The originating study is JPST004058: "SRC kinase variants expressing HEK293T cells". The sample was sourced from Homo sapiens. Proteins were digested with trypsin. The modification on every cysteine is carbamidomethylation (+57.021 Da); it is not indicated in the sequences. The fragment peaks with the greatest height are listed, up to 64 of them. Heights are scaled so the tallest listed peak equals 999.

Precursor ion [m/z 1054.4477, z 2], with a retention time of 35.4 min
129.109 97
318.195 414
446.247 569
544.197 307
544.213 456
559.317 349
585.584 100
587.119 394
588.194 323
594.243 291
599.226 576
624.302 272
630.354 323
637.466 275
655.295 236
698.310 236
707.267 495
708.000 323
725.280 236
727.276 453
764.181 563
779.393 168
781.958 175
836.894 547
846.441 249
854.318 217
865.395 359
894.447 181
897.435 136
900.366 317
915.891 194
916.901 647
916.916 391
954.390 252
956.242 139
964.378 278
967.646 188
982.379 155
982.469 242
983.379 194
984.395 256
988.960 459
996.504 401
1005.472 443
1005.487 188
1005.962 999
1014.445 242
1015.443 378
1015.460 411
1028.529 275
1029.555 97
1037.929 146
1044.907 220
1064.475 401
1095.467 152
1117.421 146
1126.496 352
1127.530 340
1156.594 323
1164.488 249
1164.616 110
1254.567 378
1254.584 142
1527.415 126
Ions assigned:
  559.317 y5
  630.354 y6
  1254.567 y11
  725.280 b6
  854.318 b7
  982.379 b8
  1095.467 b9
  1028.529 y10-H3PO4
  1156.594 y11-H3PO4
  707.267 b6-H2O
  964.378 b8-H2O
  1164.488 b10-H3PO4
Peptide: MVSDEYEQLS(+79.97)SEALEAAR, probability 55%; MVSDEYEQLSS(+79.97)EALEAAR, probability 35%